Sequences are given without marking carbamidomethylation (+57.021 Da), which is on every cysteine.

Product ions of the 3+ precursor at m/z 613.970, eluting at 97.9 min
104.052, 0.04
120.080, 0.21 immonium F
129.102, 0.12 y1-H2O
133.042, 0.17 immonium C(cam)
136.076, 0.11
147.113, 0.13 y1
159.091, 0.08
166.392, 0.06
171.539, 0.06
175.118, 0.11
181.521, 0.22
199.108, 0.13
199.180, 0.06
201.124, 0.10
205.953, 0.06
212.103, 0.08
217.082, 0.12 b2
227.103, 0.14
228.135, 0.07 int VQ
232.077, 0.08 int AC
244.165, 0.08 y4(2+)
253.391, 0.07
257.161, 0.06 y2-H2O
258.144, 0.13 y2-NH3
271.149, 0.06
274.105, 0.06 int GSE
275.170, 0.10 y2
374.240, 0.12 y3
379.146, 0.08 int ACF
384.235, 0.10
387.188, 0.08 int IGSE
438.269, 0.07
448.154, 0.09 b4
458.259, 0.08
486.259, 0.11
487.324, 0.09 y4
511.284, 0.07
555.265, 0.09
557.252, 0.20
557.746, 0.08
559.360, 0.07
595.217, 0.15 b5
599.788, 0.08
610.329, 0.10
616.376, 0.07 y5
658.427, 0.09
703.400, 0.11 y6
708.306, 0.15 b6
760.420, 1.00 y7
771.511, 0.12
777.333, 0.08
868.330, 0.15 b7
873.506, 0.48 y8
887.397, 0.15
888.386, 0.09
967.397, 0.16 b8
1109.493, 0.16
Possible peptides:
  TDACFICVIGSELVQK [99%]
Modifications: only the fixed ones
Molecular formula: C79H130N20O26S2
Backbone bonds with an ion: 13 of 15
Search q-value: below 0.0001
Species: Toxoplasma gondii
Residues the ladder does not order: T1-D2, A3-C4

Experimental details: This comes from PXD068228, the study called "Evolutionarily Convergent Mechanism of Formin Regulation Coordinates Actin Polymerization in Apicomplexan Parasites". Material from Toxoplasma gondii ME49 was analysed. Experimental condition: strain: ME49; extract: in-gel tryptic digest. Protease for the digest: trypsin. MS instrument: Orbitrap Eclipse.